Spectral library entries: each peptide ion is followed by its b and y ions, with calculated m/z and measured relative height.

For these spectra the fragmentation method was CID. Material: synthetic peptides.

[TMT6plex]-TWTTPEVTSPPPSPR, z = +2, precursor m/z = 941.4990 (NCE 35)
331.218 13 b_1
456.257 3 y_4
517.297 16 b_2
553.309 7 y_5
618.345 29 b_3
632.830 3 y_12++
650.362 51 y_6
683.354 3 y_13++
719.393 48 b_4
737.394 13 y_7
838.442 21 y_8
945.488 7 b_6
1044.556 13 b_7
1066.553 3 y_10
1145.604 12 b_8
1163.605 100 y_11
1232.636 27 b_9
1264.653 30 y_12
1329.689 3 b_10
1365.701 33 y_13
1551.780 29 y_14
1610.826 2 b_13
1707.879 2 b_14

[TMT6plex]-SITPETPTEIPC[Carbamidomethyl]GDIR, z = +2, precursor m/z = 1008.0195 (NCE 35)
288.203 17 y_2
317.202 18 b_1
403.230 2 y_3
430.286 31 b_2
460.251 3 y_4
530.758 2 y_9++
531.334 64 b_3
620.282 1 y_5
628.387 1 b_4
717.335 60 y_6
742.856 3 y_13++
757.429 42 b_5
793.380 1 y_14++
830.419 43 y_7
858.477 42 b_6
955.530 3 b_7
959.461 4 y_8
1056.578 3 b_8
1060.509 4 y_9
1157.562 56 y_10
1185.620 41 b_9
1258.610 36 y_11
1298.704 74 b_10
1387.652 4 y_12
1395.757 1 b_11
1484.705 100 y_13
1555.787 2 b_12
1585.753 25 y_14
1698.837 5 y_15
1727.836 51 b_14
1840.920 4 b_15

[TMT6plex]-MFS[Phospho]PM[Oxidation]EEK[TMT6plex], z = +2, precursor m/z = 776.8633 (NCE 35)
361.211 10 b_1
376.276 32 y_1
505.318 16 y_2
508.279 15 b_2
596.762 2 y_7++
634.361 7 y_3
675.277 6 b_3
878.449 100 y_5
919.366 2 b_5
1045.447 4 y_6
1048.408 11 b_6
1177.451 11 b_7
1192.516 5 y_7

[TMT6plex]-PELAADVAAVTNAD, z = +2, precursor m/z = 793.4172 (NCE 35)
319.125 3 y_3
420.173 39 y_4
456.266 6 b_2
519.241 21 y_5
569.350 12 b_3
590.278 21 y_6
640.387 9 b_4
661.315 24 y_7
711.424 18 b_5
760.384 24 y_8
826.451 6 b_6
875.411 6 y_9
925.519 21 b_7
946.448 6 y_10
996.556 33 b_8
1017.485 3 y_11
1067.593 42 b_9
1130.569 6 y_12
1166.662 100 b_10
1267.710 12 b_11

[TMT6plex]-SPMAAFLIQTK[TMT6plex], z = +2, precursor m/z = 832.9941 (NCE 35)
317.202 44 b_1
376.276 35 y_1
414.255 3 b_2
477.323 49 y_2
489.813 2 y_6++
545.295 20 b_3
560.850 2 y_8++
605.382 79 y_3
616.333 42 b_4
674.897 9 y_10++
687.370 66 b_5
718.466 68 y_4
834.438 8 b_6
947.522 62 b_7
978.619 48 y_6
1049.656 39 y_7
1060.606 48 b_8
1120.693 19 y_8
1188.665 24 b_9
1251.733 6 y_9
1289.713 12 b_10
1348.786 100 y_10

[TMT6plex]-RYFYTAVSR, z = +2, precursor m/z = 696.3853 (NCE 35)
262.151 4 y_2
361.219 3 y_3
386.271 32 b_1
422.222 1 y_7++
430.237 3 b_4++
432.257 8 y_4
480.761 12 b_5++
503.753 4 y_8++
516.279 48 b_6++
533.304 7 y_5
549.335 6 b_2
565.813 33 b_7++
609.329 55 b_8++
843.436 22 y_7
859.466 6 b_4
960.514 6 b_5
1006.499 100 y_8
1031.551 24 b_6
1130.620 28 b_7
1217.652 48 b_8

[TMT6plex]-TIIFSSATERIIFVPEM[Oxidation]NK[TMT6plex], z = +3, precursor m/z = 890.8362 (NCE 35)
557.386 10 b_3
668.381 20 y_9++
746.431 10 y_10++
781.461 20 b_12++
854.995 40 b_13++
863.449 100 y_5
904.530 40 b_14++
1017.577 20 b_16++
1057.561 20 y_16++
1808.052 10 b_14

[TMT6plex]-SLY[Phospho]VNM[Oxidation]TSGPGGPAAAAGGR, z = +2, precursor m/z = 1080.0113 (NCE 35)
317.202 7 b_1
360.199 11 y_4
430.286 18 b_2
431.236 24 y_5
502.273 26 y_6
513.260 1 y_13++
573.310 4 y_7
670.363 42 y_8
673.316 36 b_3
694.323 2 y_16++
727.385 47 y_9
743.857 2 y_17++
772.384 32 b_4
784.406 12 y_10
865.372 1 y_18++
881.459 92 y_11
886.427 38 b_5
921.914 9 y_19++
938.480 100 y_12
1025.512 89 y_13
1033.463 29 b_6
1126.560 43 y_14
1134.510 14 b_7
1221.542 3 b_8
1273.595 19 y_15
1278.564 16 b_9
1375.617 2 b_10
1387.638 36 y_16
1432.638 17 b_11
1486.707 19 y_17
1489.660 18 b_12
1586.712 3 b_13
1657.749 11 b_14
1728.786 13 b_15
1729.736 16 y_18
1799.824 11 b_16
1842.820 8 y_19
1870.861 10 b_17
1927.882 3 b_18
1984.904 7 b_19

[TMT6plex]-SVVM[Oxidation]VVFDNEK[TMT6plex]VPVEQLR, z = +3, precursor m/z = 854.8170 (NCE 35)
416.271 29 b_2
599.379 29 y_8++
720.922 100 y_10++
741.425 43 y_6
840.494 14 y_7
911.513 29 b_12++
1122.607 29 b_8
1123.624 14 y_17++
1194.666 14 b_17++